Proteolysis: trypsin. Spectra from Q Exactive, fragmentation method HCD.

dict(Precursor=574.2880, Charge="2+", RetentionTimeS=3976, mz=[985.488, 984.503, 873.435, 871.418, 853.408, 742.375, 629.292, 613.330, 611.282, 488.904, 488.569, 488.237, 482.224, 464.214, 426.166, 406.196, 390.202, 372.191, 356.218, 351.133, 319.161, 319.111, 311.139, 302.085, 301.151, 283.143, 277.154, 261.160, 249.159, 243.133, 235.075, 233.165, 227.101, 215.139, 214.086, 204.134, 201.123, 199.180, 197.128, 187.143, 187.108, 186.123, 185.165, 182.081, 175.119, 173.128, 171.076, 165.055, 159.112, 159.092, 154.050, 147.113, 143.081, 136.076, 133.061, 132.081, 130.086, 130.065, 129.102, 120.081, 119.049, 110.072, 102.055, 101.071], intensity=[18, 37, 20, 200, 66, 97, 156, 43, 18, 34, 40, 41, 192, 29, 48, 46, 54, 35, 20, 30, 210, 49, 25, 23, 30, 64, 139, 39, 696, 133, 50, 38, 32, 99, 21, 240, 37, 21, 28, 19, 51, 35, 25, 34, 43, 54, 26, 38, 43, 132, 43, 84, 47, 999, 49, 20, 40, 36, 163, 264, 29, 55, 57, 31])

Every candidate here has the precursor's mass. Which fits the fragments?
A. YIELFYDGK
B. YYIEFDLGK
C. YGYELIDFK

It is A, YIELFYDGK. Ion types: b and y; matched: 10 for A, 3 for B and 2 for C.

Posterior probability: 0.99
Ions assigned: y1 at 147.113, y2 at 204.134, y3 at 319.161, y4 at 482.224, y5 at 629.292, y6 at 742.375, y7 at 871.418, y8 at 984.503, b2 at 277.154, b3 at 406.196, y1-H2O at 129.102, y1-NH3 at 130.086, y2-H2O at 186.123, y2-NH3 at 187.108, y3-H2O at 301.151, y4-H2O at 464.214, y5-H2O at 611.282, y7-H2O at 853.408, a2 at 249.159, int(IE-CO) at 215.139, int(LF-CO) at 233.165, int(IE) at 243.133, int(LF) at 261.160, int(FY-CO) at 283.143, int(FY) at 311.139, int(IEL) at 356.218, int(ELF-H2O) at 372.191, int(ELF) at 390.202, int(FYD) at 426.166, imm. E at 102.055, imm. F at 120.081, imm. Y at 136.076